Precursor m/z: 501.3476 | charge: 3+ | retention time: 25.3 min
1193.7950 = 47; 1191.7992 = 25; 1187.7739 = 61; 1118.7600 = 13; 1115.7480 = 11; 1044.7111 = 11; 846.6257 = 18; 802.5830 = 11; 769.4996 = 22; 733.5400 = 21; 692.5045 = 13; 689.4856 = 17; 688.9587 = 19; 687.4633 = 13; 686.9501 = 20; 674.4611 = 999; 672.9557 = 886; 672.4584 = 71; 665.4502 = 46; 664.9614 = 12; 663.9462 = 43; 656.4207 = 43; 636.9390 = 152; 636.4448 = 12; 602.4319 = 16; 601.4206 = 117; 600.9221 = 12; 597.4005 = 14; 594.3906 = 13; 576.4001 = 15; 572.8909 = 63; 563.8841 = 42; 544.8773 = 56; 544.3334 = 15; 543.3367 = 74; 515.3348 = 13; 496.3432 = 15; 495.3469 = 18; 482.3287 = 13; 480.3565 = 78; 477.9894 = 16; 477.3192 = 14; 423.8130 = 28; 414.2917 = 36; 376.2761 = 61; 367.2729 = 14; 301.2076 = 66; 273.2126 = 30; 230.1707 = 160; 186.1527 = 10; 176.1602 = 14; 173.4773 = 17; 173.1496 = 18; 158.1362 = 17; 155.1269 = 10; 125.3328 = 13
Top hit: (+229.16)-ALEILK(+229.16)K(+229.16)
How sure: 0.98
Matched intensity: 24%
Bonds covered: 6 of 6
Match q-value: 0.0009
Precursor neutral mass: 1501.021 Da
Assignments:
230.1707 whole tag
601.4206 y(6)^2
480.3565 y(4)^2
543.3367 b(3)
301.2076 b(1)
376.2761 y(1)
544.8773 y(5)^2
656.4207 b(4)
563.8841 b(6)^2
414.2917 b(2)
273.2126 a(1)
423.8130 y(3)^2
769.4996 b(5)
733.5400 y(2)
846.6257 y(3)
495.3469 p-H2O^3
367.2729 y(2)^2
515.3348 a(3)

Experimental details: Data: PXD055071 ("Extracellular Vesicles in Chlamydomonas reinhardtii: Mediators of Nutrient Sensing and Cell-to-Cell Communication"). The sample comes from Chlamydomonas reinhardtii. Sample conditions: material: extracellular vesicles from culture medium. The proteins underwent trypsin digestion. Tandem mass spectra were obtained on Orbitrap Fusion by means of HCD fragmentation.